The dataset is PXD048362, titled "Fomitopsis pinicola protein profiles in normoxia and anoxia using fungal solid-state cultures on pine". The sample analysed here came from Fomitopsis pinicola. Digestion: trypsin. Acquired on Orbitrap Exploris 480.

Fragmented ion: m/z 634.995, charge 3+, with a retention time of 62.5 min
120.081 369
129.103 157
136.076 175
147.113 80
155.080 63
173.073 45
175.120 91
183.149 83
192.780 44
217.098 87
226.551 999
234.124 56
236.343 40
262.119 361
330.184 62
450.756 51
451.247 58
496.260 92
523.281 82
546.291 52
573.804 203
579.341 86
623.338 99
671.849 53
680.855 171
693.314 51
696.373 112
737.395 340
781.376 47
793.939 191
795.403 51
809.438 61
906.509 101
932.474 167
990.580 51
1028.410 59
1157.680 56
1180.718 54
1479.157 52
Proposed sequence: ELHNPYAATPLSIASYR
Estimated probability: 0.90
Calculated mass: 1901.9636 Da
Explained intensity: 11%
Backbone bonds with an ion: 4 of 16
Residues whose order the peaks leave open: E1-T9, P10-L11, S12-I13, A14-Y16
Peak assignments: 175.12 -> y1, 496.26 -> y4, 696.37 -> y6, 906.51 -> y8, 136.08 -> Y immonium